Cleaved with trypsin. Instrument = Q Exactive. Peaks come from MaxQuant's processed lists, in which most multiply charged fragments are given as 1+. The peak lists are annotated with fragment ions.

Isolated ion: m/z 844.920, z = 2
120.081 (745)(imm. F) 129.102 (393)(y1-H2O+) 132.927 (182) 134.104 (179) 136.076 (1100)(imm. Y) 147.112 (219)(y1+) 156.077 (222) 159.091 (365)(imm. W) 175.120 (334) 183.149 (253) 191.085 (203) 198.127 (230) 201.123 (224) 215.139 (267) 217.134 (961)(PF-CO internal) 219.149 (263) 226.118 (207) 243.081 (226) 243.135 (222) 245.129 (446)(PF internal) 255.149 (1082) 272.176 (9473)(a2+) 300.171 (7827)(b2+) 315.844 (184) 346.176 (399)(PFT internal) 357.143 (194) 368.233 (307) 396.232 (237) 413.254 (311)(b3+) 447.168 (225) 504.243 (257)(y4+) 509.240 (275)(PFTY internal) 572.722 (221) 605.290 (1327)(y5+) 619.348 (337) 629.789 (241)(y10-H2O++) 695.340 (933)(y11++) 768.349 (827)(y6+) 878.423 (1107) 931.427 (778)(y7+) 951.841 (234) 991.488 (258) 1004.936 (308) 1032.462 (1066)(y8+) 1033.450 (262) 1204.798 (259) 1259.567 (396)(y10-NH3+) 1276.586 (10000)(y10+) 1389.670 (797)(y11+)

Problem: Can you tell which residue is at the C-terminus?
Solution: Lysine, symbol K.

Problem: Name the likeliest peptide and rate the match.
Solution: WIIPFTYYTQNDK
Confidence in the match: 99%

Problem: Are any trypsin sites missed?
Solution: Zero.